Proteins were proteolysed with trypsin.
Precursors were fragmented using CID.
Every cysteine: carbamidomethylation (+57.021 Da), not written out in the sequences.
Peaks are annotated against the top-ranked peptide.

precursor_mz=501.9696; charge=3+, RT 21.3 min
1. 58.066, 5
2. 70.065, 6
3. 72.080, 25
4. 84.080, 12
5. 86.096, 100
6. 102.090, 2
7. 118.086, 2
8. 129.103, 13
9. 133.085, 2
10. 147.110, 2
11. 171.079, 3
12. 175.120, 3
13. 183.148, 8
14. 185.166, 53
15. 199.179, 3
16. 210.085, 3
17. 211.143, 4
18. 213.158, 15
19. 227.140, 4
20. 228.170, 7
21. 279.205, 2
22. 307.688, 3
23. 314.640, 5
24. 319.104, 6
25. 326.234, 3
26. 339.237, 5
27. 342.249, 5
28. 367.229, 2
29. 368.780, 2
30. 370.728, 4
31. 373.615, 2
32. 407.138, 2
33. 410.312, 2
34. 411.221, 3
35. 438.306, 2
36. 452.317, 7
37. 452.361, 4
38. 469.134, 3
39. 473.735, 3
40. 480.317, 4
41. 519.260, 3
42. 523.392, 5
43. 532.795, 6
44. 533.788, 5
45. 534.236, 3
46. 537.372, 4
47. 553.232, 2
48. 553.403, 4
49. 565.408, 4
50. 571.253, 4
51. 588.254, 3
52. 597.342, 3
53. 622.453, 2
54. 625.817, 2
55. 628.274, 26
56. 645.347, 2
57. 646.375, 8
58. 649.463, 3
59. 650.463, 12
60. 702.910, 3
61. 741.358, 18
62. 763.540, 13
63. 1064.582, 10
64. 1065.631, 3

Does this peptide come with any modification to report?
No, there is none to report.

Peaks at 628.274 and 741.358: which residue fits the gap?
The residue mass of leucine or isoleucine (L/I) is 113.084, which matches the gap of 113.084.

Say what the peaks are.
147.11 is y1 +K | 411.22 is y3 +TY | 571.25 is y4 +C | 628.27 is y5 +G | 314.64 is y5^2 | 741.36 is y6 +L | 1064.58 is y9 +PLL | 532.80 is y9^2 | 646.38 is y11^2 +VK | 702.91 is y12^2 +I | 213.16 is b2 +VI | 537.37 is b5 +VKP | 650.46 is b6 +L | 763.54 is b7 +L | 129.10 is y1-H2O | 185.17 is a2 | 183.15 is int. PL-CO | 211.14 is int. PL | 228.17 is int. VK | 319.10 is int. GCT | 339.24 is int. KPL | 438.31 is int. IVKP | 70.07 is P immonium | 72.08 is V immonium | 84.08 is K-NH3 immonium | 86.10 is L/I immonium

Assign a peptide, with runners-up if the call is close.
1) VIVKPLLLGCTYK (prob. 99%)

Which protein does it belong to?
Zonadhesin (ZAN, A0A9L0S0J2), residues 1913 to 1925.

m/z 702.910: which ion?
The ion observed at m/z 702.910 is y12^2. It represents the last 12 residues (IVKPLLLGCTYK), charge 2+.